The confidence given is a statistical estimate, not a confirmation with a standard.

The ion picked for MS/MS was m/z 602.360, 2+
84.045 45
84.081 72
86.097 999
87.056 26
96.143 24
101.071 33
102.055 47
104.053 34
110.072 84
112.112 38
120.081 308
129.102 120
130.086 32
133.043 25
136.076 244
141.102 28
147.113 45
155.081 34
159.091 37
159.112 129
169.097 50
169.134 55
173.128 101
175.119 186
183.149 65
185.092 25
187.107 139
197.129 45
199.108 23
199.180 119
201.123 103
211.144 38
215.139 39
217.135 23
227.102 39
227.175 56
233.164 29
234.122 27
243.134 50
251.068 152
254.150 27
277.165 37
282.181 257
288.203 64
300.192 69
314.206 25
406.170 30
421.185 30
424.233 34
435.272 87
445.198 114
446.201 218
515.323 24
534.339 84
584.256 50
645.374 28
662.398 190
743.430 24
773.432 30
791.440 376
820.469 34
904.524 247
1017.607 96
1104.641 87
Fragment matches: Imm-E-H2O = 84.045; Imm-L/I = 86.097; Imm-Q = 101.071; Imm-E = 102.055; Imm-F = 120.081; a2 = 159.112; b2-H2O = 169.097; int SL-CO = 173.128; y1 = 175.119; b2 = 187.107; int LL-CO = 199.180; int SL = 201.123; int LE-CO = 215.139; int LL = 227.175; int LE = 243.134; b3-H2O = 282.181; y2 = 288.203; b3 = 300.192; int SLL = 314.206; y3 = 435.272; y4 = 534.339; y5-NH3 = 645.374; y5 = 662.398; y6-H2O = 773.432; y6 = 791.440; y7 = 904.524; y8 = 1017.607; y9 = 1104.641
Leading candidate: VSLLEQVFIR (prob. 99%)
Modifications: none
Calculated monoisotopic mass: 1202.7023 Da
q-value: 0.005
Neutral mass: 1202.705 Da
Stretches of unproven order: none

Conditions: Proteins of the sea anemone Heteractis magnifica tentacle and column were profiled by integrating transcriptome and shotgun proteomics to catalogue venom and functional protein families. This deposit holds tissue proteome runs; the tissues were compared descriptively. Recorded for this sample: organism: Heteractis magnifica; material: tentacle tissue. Peptides were produced with trypsin as the protease. The mass spectrometer used was Q Exactive, with HCD as the fragmentation method.